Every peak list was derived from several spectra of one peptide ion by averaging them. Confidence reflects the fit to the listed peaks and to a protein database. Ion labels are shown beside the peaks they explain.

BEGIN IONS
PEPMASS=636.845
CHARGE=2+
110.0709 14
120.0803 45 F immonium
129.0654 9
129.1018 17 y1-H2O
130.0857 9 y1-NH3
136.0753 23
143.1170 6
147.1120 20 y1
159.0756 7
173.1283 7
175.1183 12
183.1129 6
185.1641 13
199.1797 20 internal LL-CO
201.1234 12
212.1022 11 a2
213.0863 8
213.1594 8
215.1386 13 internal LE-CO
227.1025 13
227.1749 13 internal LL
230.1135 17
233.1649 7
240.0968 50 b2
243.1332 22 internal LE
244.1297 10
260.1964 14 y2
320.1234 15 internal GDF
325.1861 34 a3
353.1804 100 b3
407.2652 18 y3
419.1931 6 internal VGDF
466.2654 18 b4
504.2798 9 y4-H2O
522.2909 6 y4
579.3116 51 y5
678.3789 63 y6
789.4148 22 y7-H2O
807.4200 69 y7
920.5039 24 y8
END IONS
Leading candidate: E(-18.01)QLLEVGDFLK
Confidence: 0.99
Not ruled out: none close
Mods: cyclisation to pyroglutamate on E1
Molecular formula: C59H93N13O18
Intensity explained: 80%
Backbone bonds with an ion: 9 of 10
Protein: NADH-quinone oxidoreductase subunit C/D (nuoC, P33599)
Protein positions: 51-61
Order not fixed by the main ion series: E1-Q2

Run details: The sample analysed here came from Escherichia coli. The fragmentation method was HCD.